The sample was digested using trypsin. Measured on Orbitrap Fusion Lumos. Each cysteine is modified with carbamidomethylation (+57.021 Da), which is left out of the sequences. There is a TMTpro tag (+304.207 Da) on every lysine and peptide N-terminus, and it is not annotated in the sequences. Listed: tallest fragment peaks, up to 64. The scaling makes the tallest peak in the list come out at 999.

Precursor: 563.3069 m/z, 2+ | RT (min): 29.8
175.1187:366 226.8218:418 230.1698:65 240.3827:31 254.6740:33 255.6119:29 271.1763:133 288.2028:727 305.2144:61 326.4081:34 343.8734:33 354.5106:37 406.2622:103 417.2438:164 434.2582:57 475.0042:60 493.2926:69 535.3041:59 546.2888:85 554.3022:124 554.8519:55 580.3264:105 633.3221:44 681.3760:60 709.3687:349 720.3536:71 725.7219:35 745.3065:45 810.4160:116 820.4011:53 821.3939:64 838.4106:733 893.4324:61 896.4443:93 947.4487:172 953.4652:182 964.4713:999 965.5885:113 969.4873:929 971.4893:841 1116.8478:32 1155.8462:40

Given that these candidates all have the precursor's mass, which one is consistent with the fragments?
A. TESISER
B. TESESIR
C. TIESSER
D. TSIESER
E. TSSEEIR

Candidate E, TSSEEIR. b and y ions matched in the spectrum: 4 for A, 6 for B, 3 for C, 5 for D and 11 for E.

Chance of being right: 99%
Marked peaks: 175.1187 = y1+, 271.1763 = y2-NH3+, 288.2028 = y2+, 305.2144 = cleaved tag, 406.2622 = b1+, 417.2438 = y3+, 493.2926 = b2+, 546.2888 = y4+, 554.3022 = p-H2O++, 580.3264 = b3+, 633.3221 = y5+, 681.3760 = a4+, 709.3687 = b4+, 720.3536 = y6+, 810.4160 = a5+, 820.4011 = b5-H2O+, 838.4106 = b5+